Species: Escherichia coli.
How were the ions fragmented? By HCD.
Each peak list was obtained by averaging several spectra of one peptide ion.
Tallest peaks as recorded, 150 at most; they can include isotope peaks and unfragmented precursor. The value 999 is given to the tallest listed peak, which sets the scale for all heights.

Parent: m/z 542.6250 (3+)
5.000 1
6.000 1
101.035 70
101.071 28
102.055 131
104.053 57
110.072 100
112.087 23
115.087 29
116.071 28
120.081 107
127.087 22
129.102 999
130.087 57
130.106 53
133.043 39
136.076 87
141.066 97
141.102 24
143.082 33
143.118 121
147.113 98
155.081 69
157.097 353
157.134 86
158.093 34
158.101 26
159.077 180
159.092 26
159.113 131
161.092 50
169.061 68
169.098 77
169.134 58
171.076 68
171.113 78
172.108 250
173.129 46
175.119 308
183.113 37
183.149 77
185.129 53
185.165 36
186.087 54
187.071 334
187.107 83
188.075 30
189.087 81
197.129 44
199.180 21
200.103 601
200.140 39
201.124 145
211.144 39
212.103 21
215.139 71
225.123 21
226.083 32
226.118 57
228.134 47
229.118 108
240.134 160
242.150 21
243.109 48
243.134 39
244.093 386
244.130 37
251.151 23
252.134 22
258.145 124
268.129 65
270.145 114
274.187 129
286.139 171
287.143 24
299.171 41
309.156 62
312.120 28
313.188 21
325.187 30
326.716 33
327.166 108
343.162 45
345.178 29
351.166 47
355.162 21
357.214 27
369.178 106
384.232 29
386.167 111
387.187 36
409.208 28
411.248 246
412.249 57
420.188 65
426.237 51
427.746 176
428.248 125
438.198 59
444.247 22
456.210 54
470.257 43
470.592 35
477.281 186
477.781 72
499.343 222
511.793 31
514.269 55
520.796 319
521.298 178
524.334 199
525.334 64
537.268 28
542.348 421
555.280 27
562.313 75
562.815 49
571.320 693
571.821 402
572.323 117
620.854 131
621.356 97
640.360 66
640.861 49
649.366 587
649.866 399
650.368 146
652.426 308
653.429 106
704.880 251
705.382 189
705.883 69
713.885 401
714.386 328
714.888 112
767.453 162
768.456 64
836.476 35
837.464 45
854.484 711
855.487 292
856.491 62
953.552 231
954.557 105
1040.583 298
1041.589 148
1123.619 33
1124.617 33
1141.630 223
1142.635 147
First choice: [Carbamyl]-GVEGVTSVSDKLHVR, almost certain, 99%
Chemical formula: C68H116N22O24
Calculated mass: 1624.8533 Da
Protein's organism: Escherichia coli
Matched peaks:
m/z 175.119: y1+
m/z 274.187: y2+
m/z 411.248: y3+
m/z 524.334: y4+
m/z 652.426: y5+
m/z 326.716: y5++
m/z 767.453: y6+
m/z 384.232: y6++
m/z 854.484: y7+
m/z 427.746: y7++
m/z 953.552: y8+
m/z 477.281: y8++
m/z 1040.583: y9+
m/z 520.796: y9++
m/z 1141.630: y10+
m/z 571.320: y10++
m/z 620.854: y11++
m/z 649.366: y12++
m/z 713.885: y13++
m/z 101.035: b1+
m/z 200.103: b2+
m/z 386.167: b4+
m/z 158.093: y1-NH3+
m/z 836.476: y7-H2O+
m/z 837.464: y7-NH3+
m/z 511.793: y9-H2O++
m/z 1123.619: y10-H2O+
m/z 562.313: y10-H2O++
m/z 640.360: y12-H2O++
m/z 704.880: y13-H2O++
m/z 172.108: a2+
m/z 129.102: int(GV-CO)
m/z 157.097: int(GV)
m/z 159.077: int(EG-CO)
m/z 159.113: int(SV-CO)
m/z 161.092: int(TS-CO)
m/z 169.061: int(EG-H2O)
m/z 169.098: int(SV-H2O)
m/z 171.076: int(TS-H2O)
m/z 173.129: int(VT-CO)
m/z 183.113: int(VT-H2O)
m/z 187.071: int(EG)
m/z 187.107: int(SV)
m/z 189.087: int(TS)
m/z 201.124: int(VT)
m/z 229.118: int(VE)
m/z 240.134: int(GVT-H2O)
m/z 244.130: int(DK)
m/z 251.151: int(LH)
m/z 258.145: int(GVT)
m/z 268.129: int(VEG-H2O)
m/z 286.139: int(VEG)
m/z 345.178: int(GVTS)
m/z 357.214: int(DKL)
m/z 387.187: int(EGVT)
m/z 444.247: int(SDKL)
m/z 102.055: Imm-E
m/z 110.072: Imm-H
m/z 112.087: Imm-R-NH3
m/z 130.106: int(GV-CO) isotope
m/z 158.101: int(GV) isotope
m/z 188.075: int(EG) isotope
m/z 287.143: int(VEG) isotope
m/z 412.249: y3+ isotope
m/z 428.248: y7++ isotope
m/z 477.781: y8++ isotope
m/z 521.298: y9++ isotope
m/z 525.334: y4+ isotope
m/z 562.815: y10-H2O++ isotope
m/z 571.821: y10++ isotope
m/z 572.323: y10++ 2nd isotope
m/z 621.356: y11++ isotope
m/z 640.861: y12-H2O++ isotope
m/z 649.866: y12++ isotope
m/z 650.368: y12++ 2nd isotope
m/z 653.429: y5+ isotope
m/z 705.382: y13-H2O++ isotope
m/z 705.883: y13-H2O++ 2nd isotope
m/z 714.386: y13++ isotope
m/z 714.888: y13++ 2nd isotope
m/z 768.456: y6+ isotope
m/z 855.487: y7+ isotope
m/z 856.491: y7+ 2nd isotope
m/z 954.557: y8+ isotope
m/z 1041.589: y9+ isotope
m/z 1124.617: y10-H2O+ isotope
m/z 1142.635: y10+ isotope